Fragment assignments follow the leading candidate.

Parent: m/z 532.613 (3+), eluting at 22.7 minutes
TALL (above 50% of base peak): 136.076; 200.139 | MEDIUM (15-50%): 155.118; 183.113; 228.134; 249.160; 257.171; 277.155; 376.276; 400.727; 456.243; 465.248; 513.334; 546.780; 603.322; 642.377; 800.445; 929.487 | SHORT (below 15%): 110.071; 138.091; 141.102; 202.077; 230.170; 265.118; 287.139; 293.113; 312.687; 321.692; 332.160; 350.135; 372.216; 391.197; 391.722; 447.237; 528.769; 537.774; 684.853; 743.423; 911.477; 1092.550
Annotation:
376.28  y1 +K[TMT6plex]
513.33  y2 +H
257.17  y2^2
642.38  y3 +E
321.69  y3^2
743.42  y4 +T
372.22  y4^2
800.45  y5 +G
400.73  y5^2
929.49  y6 +E
465.25  y6^2
1092.55  y7 +Y
546.78  y7^2
603.32  y8^2 +L
684.85  y9^2 +Y
228.13  b2 +NL
391.20  b3 +Y
312.69  y3-H2O^2
391.72  y5-H2O^2
911.48  y6-H2O
456.24  y6-H2O^2
537.77  y7-H2O^2
200.14  a2
249.16  internal-LY-CO
265.12  internal-YE-CO
277.16  internal-LY
293.11  internal-YE
350.14  internal-YEG
110.07  H immonium
136.08  Y immonium
230.17  intact tag
Top candidate: NLYLYEGTEHK[TMT6plex], high
PTMs: a TMT 6/10/11-plex tag on K11; Chemical formula: C70[13C]4H111N16[15N]O22; Backbone bonds with an ion: 9 of 10; Order taken from the database: N1-L2

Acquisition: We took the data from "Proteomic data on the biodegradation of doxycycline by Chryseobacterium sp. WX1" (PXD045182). The sample derives from Chryseobacterium sp. P567. Conditions of this sample: strain: WX1; material: cells; time: 24 h; medium: doxycycline degradation medium. Protein digestion was performed with trypsin. Instrument and fragmentation method: Orbitrap Exploris 480, HCD.